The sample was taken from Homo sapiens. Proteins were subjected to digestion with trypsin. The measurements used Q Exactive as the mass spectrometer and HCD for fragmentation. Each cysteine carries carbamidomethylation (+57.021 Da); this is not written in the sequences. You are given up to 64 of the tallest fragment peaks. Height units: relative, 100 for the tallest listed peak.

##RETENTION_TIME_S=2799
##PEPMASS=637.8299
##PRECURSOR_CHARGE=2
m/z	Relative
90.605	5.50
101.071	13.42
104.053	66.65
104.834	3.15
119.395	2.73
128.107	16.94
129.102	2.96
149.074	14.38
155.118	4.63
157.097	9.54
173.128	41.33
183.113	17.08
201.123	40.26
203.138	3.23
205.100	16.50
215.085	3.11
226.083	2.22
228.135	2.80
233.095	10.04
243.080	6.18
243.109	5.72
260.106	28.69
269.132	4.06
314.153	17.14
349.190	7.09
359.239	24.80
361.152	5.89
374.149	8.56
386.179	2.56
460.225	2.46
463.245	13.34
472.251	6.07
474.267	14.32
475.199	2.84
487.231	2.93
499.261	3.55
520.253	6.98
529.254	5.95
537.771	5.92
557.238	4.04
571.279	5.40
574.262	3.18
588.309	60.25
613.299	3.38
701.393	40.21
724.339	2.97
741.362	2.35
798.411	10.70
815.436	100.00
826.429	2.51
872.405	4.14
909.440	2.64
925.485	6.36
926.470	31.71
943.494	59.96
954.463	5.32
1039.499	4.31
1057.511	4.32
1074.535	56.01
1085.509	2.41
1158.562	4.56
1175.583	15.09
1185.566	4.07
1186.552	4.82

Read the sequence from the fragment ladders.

At charge 2+, a precursor m/z of 637.8299 gives a neutral mass of 1273.645 Da.

The y series is read from the C-terminus and starts from water plus a proton (19.018):
y2 203.138: +184.120 = a gap, perhaps A + L/I
y3 359.239: +156.101 = R
y4 474.267: +115.028 = D
y5 588.309: +114.042 = N
y6 701.393: +113.084 = L/I
y7 815.436: +114.043 = N
y8 943.494: +128.058 = Q
y9 1074.535: +131.041 = M
y10 1175.583: +101.048 = T
Step from the last y ion to MH+: 99.07 = V

Stepping through the b ions from the N-terminus, beginning from a proton (1.007):
b2 201.123: +200.116 = a gap, perhaps L/I + S, or T + V
b4 460.225: +259.102 = a gap, perhaps C(+57.02) + V, or M + Q
b5 574.262: +114.037 = N

These steps get as far as VTMQNLNDR{184.120}, leaving the gaps open. Read L as L or I.

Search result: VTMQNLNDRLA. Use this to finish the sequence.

LA weighs 184.121, for the gap of 184.120.
Its calculated mass is 1273.645 Da, and the precursor gives 1273.645.

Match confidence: firm, 99%
Peak labels: 101.07 = imm Q, 104.05 = imm M, 173.13 = a2, 183.11 = b2-H2O, 201.12 = b2, 203.14 = y2, 205.10 = internal-TM-CO, 215.09 = internal-TM-H2O, 228.14 = internal-NL, 233.10 = internal-TM, 243.11 = internal-QN, 260.11 = internal-MQ, 314.15 = b3-H2O, 359.24 = y3, 361.15 = internal-TMQ, 374.15 = internal-MQN, 386.18 = internal-NDR, 460.23 = b4, 463.25 = y8-H2O++, 472.25 = y8++, 474.27 = y4, 475.20 = internal-TMQN, 487.23 = internal-MQNL, 499.26 = internal-LNDR, 529.25 = y9-NH3++, 537.77 = y9++, 557.24 = b5-NH3, 571.28 = y5-NH3, 574.26 = b5, 588.31 = y5, 701.39 = y6, 798.41 = y7-NH3, 815.44 = y7, 925.49 = y8-H2O, 926.47 = y8-NH3, 943.49 = y8, 1057.51 = y9-NH3, 1074.54 = y9, 1158.56 = y10-NH3, 1175.58 = y10